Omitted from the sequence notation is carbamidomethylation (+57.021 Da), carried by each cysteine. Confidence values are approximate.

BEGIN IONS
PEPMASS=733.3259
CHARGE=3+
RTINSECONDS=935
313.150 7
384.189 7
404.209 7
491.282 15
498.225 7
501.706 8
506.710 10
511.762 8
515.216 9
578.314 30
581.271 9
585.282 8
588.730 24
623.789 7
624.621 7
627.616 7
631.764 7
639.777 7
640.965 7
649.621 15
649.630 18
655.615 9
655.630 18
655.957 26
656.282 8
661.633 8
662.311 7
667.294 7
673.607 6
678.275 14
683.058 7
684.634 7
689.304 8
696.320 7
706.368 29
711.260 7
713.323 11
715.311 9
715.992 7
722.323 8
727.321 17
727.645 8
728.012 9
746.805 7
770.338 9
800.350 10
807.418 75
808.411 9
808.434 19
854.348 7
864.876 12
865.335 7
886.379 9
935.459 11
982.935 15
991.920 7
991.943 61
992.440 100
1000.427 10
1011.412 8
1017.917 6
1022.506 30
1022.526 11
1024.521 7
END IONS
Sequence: NTPASGANGDGSM(ox)SQTQSGSTVK [0.99]
Calculated monoisotopic mass: 2196.9553 Da
Precursor error: +0.3 ppm
Cleavages seen: 12 of 22
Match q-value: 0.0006
Protein: Protease 1 (P15636)
Protein positions: 289-311
Taxon: Achromobacter lyticus
Precursor neutral mass: 2196.956 Da
Cleavage: one end was not made by the enzyme
Order taken from the database: N1-T2, S5-A7, D10-S12, S14-Q15, G19-K23
Fragment assignments: b3 313.150 | b4 384.189 | y8^2 404.209 | y5 491.282 | y10^2 511.762 | y6 578.314 | b7-H2O 581.271 | y11^2 585.282 | y21^3 661.633 | y7 706.368 | b8 713.323 | precursor-H2O^3 727.321 | precursor-NH3^3 727.645 | b9 770.338 | y16^2 800.350 | y8 807.418 | y21-H2O^2 982.935 | y21^2 991.943 | y21^2 iso1 992.440 | b12-H2O 1011.412 | y10 1022.506

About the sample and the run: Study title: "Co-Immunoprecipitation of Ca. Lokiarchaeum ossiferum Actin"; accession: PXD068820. The sample derives from Candidatus Lokiarchaeum ossiferum. Sample conditions: material: formaldehyde-crosslinked cell lysate; treatment: anti-Lokiactin antibody pull-down; extract: immunoprecipitation, on-bead digest. Enzyme: trypsin. Instrument of acquisition: timsTOF HT.